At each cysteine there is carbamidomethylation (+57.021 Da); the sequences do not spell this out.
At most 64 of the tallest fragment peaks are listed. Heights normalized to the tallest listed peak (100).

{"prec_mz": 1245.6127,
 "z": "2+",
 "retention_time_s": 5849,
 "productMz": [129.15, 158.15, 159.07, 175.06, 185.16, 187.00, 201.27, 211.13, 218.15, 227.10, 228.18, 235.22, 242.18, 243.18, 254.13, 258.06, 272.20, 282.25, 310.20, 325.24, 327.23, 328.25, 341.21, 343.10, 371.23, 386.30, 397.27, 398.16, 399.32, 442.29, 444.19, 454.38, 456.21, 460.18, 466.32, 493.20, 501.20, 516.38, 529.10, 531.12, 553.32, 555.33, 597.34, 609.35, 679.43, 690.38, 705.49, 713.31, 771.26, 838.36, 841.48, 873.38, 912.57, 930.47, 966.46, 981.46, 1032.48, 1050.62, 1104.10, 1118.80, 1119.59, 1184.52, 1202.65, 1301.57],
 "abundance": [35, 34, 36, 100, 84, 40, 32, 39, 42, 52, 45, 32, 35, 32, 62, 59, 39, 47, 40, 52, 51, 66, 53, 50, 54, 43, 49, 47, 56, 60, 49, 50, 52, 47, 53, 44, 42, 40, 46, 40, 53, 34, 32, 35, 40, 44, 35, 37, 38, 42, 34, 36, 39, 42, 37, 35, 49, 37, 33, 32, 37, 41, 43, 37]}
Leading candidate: ALSAPETAAVM[Oxidation]DDVANFTDIAPVR
Confidence in the match: strong
Chemical formula: C107H172N28O38S; Monoisotopic mass: 2489.2108 Da; Precursor mass error: +0.0 ppm; Backbone bonds with an ion: 10 of 23; Organism: Mycolicibacterium smegmatis; Precursor neutral mass: 2489.211 Da; Stretches of unproven order: A1-L2, P5-D13, V14-A15, N16-F17, T18-D19, P22-V23
Explained peaks: 175.06: y1, 185.16: b2, 254.13: b3-H2O, 272.20: b3, 343.10: b4, 371.23: y3, 442.29: y4, 555.33: y5, 771.26: y7, 1032.48: y9, 1202.65: y11

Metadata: Sample: Mycolicibacterium smegmatis. Digestion was done with trypsin. The spectra were recorded on Orbitrap Fusion. Fragments were measured at unit resolution, so match them within 0.5 m/z.